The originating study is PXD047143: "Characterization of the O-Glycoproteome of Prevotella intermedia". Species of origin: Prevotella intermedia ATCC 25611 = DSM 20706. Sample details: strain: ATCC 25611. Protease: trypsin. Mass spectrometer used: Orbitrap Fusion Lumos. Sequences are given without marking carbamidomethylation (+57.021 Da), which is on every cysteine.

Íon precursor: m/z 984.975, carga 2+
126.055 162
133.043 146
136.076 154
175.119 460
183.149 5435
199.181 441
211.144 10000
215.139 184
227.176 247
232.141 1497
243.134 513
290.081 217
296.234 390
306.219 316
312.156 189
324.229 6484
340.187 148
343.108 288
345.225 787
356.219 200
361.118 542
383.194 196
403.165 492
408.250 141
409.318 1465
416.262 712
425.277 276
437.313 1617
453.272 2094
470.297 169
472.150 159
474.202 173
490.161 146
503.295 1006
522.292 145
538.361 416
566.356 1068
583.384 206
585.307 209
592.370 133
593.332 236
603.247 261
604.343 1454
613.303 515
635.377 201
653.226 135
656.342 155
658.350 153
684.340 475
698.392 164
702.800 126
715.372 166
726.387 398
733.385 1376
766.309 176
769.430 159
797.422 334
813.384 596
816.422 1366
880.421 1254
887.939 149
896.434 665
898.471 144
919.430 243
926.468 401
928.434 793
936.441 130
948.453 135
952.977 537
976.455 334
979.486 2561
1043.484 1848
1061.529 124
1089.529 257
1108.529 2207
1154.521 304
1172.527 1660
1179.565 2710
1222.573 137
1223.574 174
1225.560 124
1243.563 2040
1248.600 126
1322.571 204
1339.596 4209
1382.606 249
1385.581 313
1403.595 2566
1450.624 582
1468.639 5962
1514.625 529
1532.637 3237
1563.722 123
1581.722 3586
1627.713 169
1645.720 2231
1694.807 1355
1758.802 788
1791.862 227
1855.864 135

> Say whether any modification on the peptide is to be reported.
Yes; oxidation on M10.

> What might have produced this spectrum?
IPIIECAEYM(ox)ETSALGR
Certainty: confident, 99%

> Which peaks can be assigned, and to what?
211.144: b2, 324.229: b3, 1468.639: y13-CH4SO, 183.149: a2, 1339.596: y12-CH4SO, 1581.722: y14-CH4SO, 1532.637: y13, 1179.565: y11-CH4SO, 1403.595: y12, 979.486: y9-CH4SO, 1645.720: y14, 1108.529: y10-CH4SO, 453.272: int(PIIE), 1243.563: y11, 1043.484: y9, 1172.527: y10, 437.313: b4, 232.141: y2, 409.318: a4, 604.343: y6, 733.385: y7, 816.422: y8-CH4SO, 1694.807: y15-CH4SO, 880.421: y8, 566.356: b5, 503.295: y5, 928.434: y16(2+), 1758.802: y15, 345.225: y3, 416.262: y4, 896.434: y16-CH4SO(2+), 361.118: int(ECA), 952.977: parent-CH4SO(2+), 1514.625: y13-H2O, 613.303: int(PIIEC), 243.134: int(IE), 403.165: int(IEC), 684.340: int(PIIECA), 175.119: y1, 199.181: int(II-CO), 538.361: a5, 926.468: b8, 726.387: b6, 296.234: a3, 976.455: parent-NH3(2+), 797.422: b7, 306.219: b3-H2O, 1385.581: y12-H2O, 1154.521: y10-H2O, 343.108: int(ECA-H2O), 1089.529: b9, 227.176: int(II), 919.430: y16-H2O(2+), 1791.862: y16-CH4SO, 290.081: int(EC), 356.219: int(IIE), 215.139: int(IE-CO), 474.202: int(IECA), 1627.713: y14-H2O, 715.372: y7-H2O, 698.392: a6, 769.430: a7, 136.076: immonium Y, 490.161: int(ECAE), 133.043: immonium C(cam), 898.471: a8, 1855.864: y16, 1061.529: a9, 1225.560: y11-H2O